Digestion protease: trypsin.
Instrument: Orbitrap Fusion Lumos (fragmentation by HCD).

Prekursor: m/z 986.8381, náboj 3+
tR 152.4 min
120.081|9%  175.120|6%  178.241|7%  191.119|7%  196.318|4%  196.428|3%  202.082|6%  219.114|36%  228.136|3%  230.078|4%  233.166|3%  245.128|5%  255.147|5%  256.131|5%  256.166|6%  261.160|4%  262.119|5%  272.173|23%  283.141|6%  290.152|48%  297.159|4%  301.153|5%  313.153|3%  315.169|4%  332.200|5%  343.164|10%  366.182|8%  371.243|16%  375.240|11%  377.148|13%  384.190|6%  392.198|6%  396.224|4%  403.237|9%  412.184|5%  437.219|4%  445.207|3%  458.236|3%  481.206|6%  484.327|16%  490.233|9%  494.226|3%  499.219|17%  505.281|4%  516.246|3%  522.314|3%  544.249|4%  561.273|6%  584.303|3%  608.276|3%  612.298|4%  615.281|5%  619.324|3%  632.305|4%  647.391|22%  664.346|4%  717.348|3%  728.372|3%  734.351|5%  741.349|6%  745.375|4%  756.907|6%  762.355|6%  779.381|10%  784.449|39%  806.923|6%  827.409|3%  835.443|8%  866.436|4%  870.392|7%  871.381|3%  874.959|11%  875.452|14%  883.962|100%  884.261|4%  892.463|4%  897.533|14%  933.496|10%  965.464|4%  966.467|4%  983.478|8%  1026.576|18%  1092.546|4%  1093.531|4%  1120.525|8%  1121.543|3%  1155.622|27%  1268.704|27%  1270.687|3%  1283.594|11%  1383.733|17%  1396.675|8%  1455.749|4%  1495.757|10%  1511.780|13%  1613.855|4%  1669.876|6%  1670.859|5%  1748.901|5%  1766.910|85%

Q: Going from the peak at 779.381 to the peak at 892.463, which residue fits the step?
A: Taking the difference yields 113.082, in agreement with leucine or isoleucine (L/I), residue mass 113.084.

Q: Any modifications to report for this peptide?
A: None to report.

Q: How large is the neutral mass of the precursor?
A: Using (m/z − 1.00728) × 3, the mass is 2957.492 Da.

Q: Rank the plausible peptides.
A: FAALFNDINSVPGTGADLEEIHYIVPR (confidence 99%)

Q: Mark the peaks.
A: Imm-F 120.081, y_1 175.120, a_2 191.119, internal-NS 202.082, b_2 219.114, internal-IN 228.136, internal-ND 230.078, internal-LF-CO 233.166, y_2-NH3 255.147, internal-PGT 256.131, internal-AAL 256.166, internal-LF 261.160, internal-FN 262.119, y_2 272.173, internal-NSV-H2O 283.141, b_3 290.152, internal-INS-H2O 297.159, internal-NSV 301.153, internal-PGTG 313.153, internal-INS 315.169, internal-ALF 332.200, internal-NDI 343.164, y_3 371.243, a_4 375.240, internal-FND 377.148, internal-PGTGA 384.190, b_4 403.237, y_4 484.327, internal-LFND 490.233, internal-PGTGAD 499.219, y_8-NH3²⁺ 505.281, y_5 647.391, b_6 664.346, b_7-NH3 762.355, b_7 779.381, y_6 784.449, y_14²⁺ 806.923, y_15²⁺ 835.443, y_16-H2O²⁺ 874.959, y_16-NH3²⁺ 875.452, y_16²⁺ 883.962, b_8 892.463, y_7 897.533, y_17²⁺ 933.496, y_8 1026.576, b_10 1093.531, y_9 1155.622, y_10 1268.704, y_11 1383.733, y_13 1511.780, y_15 1669.876, y_16-H2O 1748.901, y_16 1766.910

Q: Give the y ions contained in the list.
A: y1, y2, y3, y4, y5, y6, y7, y8, y9, y10, y11, y13, y14, y15, y16 and y17.

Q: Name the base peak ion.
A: Assignment for m/z 883.962: y_16²⁺, i.e. the last 16 residues (PGTGADLEEIHYIVPR), charge 2+.